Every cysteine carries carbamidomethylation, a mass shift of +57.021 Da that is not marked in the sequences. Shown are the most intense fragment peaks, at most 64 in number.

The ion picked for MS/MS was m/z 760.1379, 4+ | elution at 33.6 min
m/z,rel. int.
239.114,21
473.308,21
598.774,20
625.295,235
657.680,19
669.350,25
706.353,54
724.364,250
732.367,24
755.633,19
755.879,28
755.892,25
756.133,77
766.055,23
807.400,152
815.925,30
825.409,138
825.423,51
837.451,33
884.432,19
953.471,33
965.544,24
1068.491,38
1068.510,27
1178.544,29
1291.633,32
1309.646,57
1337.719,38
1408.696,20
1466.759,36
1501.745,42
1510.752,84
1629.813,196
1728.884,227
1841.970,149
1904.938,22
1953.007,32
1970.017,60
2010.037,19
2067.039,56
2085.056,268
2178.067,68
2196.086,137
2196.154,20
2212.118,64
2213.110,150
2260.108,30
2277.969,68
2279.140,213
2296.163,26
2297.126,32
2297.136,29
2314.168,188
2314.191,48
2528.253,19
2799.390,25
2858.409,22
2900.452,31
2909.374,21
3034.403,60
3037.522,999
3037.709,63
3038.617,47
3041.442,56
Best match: HTLGTDVTQDQLVYEEKDKSNYIGVGK (confidence 99%)
Modified residues: none; Elemental formula: C132H209N35O47; Calculated monoisotopic mass: 3036.5040 Da; Cleavages seen: 16 of 26; Protein: Proline-specific endopeptidase (D1632_13865, A0A3M7LB47); Precursor neutral mass: 3036.522 Da
Marked peaks:
239.114	b2
473.308	y5
598.774	b11²⁺
625.295	b6
669.350	y12²⁺
706.353	b7-H2O
724.364	b7
755.633	prec-H2O⁴⁺
755.879	prec-NH3⁴⁺
756.133	prec-NH3⁴⁺ iso1
807.400	b8-H2O
825.409	b8
837.451	y8
953.471	b9
965.544	y9
1068.491	b10
1178.544	b11-H2O
1291.633	b12-H2O
1309.646	b12
1337.719	y12
1408.696	b13
1466.759	y13
1629.813	y14
1728.884	y15
1841.970	y16
1953.007	y17-NH3
1970.017	y17
2067.039	y18-H2O
2085.056	y18
2196.086	y19-NH3
2213.110	y19
2296.163	y20-H2O
2297.126	y20-NH3
2314.168	y20
2528.253	y22
2799.390	y25
2900.452	y26
3037.522	prec

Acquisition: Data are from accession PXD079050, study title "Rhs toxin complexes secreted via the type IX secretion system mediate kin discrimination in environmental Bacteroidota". The sample under study is from Chryseobacterium nematophagum. Sample conditions: material: culture supernatant (secreted proteins); time: overnight culture; extract: TCA precipitation. Peptides were generated by digestion with trypsin. Acquisition was done on timsTOF HT.